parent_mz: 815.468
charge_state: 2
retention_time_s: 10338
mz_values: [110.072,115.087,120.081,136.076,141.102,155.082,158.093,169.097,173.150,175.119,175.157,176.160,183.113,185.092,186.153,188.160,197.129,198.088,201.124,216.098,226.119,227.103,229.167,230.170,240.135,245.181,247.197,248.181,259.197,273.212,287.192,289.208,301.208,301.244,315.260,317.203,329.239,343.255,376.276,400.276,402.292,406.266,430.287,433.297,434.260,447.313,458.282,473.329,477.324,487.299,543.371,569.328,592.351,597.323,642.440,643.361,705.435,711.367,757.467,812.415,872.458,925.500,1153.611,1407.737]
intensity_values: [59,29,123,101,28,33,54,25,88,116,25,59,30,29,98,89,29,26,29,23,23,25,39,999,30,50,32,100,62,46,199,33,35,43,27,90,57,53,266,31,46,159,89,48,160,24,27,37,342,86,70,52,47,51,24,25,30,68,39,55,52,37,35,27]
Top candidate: [TMT6plex]-GFYNTLLDTK[TMT6plex]
Match probability: 99%
Modified residues: a TMT 6/10/11-plex tag on the N-terminus and a TMT 6/10/11-plex tag on K10 | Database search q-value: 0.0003 | Order not fixed by the main ion series: none
Peak annotations: 120.081 (imm F) | 136.076 (imm Y) | 230.170 (whole tag) | 259.197 (a1) | 287.192 (b1) | 376.276 (y1) | 406.266 (a2) | 434.260 (b2) | 477.324 (y2) | 569.328 (a3) | 592.351 (y3) | 597.323 (b3) | 705.435 (y4) | 711.367 (b4) | 812.415 (b5) | 925.500 (b6) | 1153.611 (b8)

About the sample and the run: Sample source (organism): Emiliania huxleyi. Proteins were digested with trypsin. Which instrument and fragmentation? Q Exactive HF and HCD.